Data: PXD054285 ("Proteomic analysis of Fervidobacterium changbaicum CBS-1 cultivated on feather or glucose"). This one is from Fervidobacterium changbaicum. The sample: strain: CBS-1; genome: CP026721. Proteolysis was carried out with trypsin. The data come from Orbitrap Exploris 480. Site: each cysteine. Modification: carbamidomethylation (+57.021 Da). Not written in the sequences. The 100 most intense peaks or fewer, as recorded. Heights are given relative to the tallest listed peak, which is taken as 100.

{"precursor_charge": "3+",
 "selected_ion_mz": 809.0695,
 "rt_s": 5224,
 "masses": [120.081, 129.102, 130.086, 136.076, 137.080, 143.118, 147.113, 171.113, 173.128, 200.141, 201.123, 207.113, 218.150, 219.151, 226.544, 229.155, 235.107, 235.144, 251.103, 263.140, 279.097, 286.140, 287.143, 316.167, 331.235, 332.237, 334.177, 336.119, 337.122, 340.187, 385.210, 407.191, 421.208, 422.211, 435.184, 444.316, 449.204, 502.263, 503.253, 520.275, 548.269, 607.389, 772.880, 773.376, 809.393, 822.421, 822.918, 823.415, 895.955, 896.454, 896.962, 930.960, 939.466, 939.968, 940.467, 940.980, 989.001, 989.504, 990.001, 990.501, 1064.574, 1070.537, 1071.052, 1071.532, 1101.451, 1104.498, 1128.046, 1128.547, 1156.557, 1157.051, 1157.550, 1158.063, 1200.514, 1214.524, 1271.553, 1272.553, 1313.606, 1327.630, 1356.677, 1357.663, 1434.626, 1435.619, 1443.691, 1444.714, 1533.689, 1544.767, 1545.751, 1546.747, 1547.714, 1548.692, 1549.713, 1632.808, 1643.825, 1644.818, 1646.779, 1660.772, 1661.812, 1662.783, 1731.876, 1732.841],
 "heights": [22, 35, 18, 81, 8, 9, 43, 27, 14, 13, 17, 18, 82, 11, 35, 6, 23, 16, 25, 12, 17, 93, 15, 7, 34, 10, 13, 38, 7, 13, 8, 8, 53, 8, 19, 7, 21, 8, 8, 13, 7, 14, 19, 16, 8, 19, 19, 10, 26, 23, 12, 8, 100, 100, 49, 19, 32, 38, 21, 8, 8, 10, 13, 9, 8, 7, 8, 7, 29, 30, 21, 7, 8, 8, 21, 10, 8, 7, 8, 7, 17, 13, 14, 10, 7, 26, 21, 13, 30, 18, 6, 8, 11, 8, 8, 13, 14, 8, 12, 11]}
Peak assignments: 147.113 is y1, 218.150 is y2, 331.235 is y3, 444.316 is y4, 607.389 is y5, 1064.574 is y9, 1356.677 is y11, 1443.691 is y12, 1544.767 is y13, 772.880 is y13++, 1643.825 is y14, 822.421 is y14++, 895.955 is y15++, 939.466 is y16++, 989.001 is y17++, 1070.537 is y18++, 1128.046 is y19++, 1156.557 is y20++, 171.113 is b2, 286.140 is b3, 449.204 is b4, 548.269 is b5, 1646.779 is b14, 129.102 is y1-H2O, 130.086 is y1-NH3, 200.141 is y2-H2O, 201.123 is y2-NH3, 930.960 is y16-NH3++, 143.118 is a2, 421.208 is a4, 520.275 is a5, 207.113 is internal SF-CO, 235.107 is internal SF, 235.144 is internal YV-CO, 251.103 is internal SY, 263.140 is internal YV, 279.097 is internal DY, 316.167 is internal VSF-H2O, 334.177 is internal VSF, 336.119 is internal GDY, 435.184 is internal GDYV, 120.081 is F immonium, 136.076 is Y immonium, 137.080 is Y immonium iso1, 219.151 is y2 iso1, 287.143 is b3 iso1, 332.237 is y3 iso1, 337.122 is internal GDY iso1, 422.211 is a4 iso1, 773.376 is y13++ iso1, 822.918 is y14++ iso1, 823.415 is y14++ iso2, 896.454 is y15++ iso1, 896.962 is y15++ iso2, 939.968 is y16++ iso1, 940.467 is y16++ iso2, 989.504 is y17++ iso1, 990.001 is y17++ iso2, 990.501 is y17++ iso3, 1128.547 is y19++ iso1, 1157.051 is y20++ iso1, 1157.550 is y20++ iso2, 1644.818 is y14 iso1
Possible sequences:
  IGDYVSFVTSYEERGDYIIAK (confidence 0.99)
Modified residues: none
Precursor error: +0.7 ppm
Intensity explained: 77%
Bond coverage: 17 of 20
Source protein: M42 family peptidase (CBS1_04250, A0ABX5QRI4)
Taxon: Fervidobacterium changbaicum
Neutral mass: 2424.187 Da
Residues the ladder does not order: Y11-E12, E13-R14, G15-D16